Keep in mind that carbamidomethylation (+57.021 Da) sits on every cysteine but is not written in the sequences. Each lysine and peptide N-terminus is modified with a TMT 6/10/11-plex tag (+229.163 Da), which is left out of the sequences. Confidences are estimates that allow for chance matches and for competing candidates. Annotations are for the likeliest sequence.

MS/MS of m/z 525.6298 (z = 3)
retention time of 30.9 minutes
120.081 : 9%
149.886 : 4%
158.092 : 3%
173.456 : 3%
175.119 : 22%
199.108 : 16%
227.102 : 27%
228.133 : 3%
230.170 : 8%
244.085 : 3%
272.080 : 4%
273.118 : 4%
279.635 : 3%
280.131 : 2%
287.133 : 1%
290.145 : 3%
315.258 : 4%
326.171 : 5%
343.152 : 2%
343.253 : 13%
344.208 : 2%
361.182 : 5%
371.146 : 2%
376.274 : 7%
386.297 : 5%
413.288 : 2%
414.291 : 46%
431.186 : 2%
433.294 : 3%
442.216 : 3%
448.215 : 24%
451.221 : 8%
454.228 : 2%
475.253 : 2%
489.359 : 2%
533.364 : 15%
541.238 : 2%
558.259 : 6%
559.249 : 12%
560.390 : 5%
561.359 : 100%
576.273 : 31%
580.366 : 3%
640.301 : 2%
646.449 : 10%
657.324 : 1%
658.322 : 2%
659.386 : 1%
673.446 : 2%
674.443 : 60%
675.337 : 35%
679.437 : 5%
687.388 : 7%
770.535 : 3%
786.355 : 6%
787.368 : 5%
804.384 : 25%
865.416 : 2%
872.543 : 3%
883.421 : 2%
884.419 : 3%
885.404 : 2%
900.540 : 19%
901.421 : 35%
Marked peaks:
- 175.119: y1
- 290.145: y2
- 361.182: y3
- 448.215: y4
- 576.273: y5
- 675.337: y6
- 804.384: y7
- 451.221: y8++
- 343.253: b1
- 414.291: b2
- 561.359: b3
- 674.443: b4
- 900.540: b6
- 158.092: y1-NH3
- 273.118: y2-NH3
- 431.186: y4-NH3
- 558.259: y5-H2O
- 559.249: y5-NH3
- 279.635: y5-H2O++
- 657.324: y6-H2O
- 883.421: y8-H2O
- 442.216: y8-H2O++
- 315.258: a1
- 386.297: a2
- 533.364: a3
- 646.449: a4
- 872.543: a6
- 199.108: internal PE-CO
- 227.102: internal PE
- 228.133: internal VQ
- 287.133: internal QSA
- 326.171: internal PEV
- 454.228: internal PEVQ
- 120.081: Imm-F
- 230.170: cleaved tag
Hits: {"LAFLPEVQSADR": 0.99}
Theoretical neutral mass: 1573.8667 Da
Intensity explained: 81%
Cleavages seen: 11 of 11
Neutral mass: 1573.868 Da

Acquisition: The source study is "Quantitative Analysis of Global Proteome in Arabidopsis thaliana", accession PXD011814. Sample species: Arabidopsis thaliana. Quantitative proteomics of Arabidopsis thaliana seedlings comparing the gr1 mutant with wild type. Samples were TMT 6-plex labelled, pooled and fractionated by high pH reverse-phase HPLC, so each run is one fraction of the mixed sample. The sample: material: seedling. The sample was digested using trypsin. MS/MS on Q Exactive, fragmentation by HCD.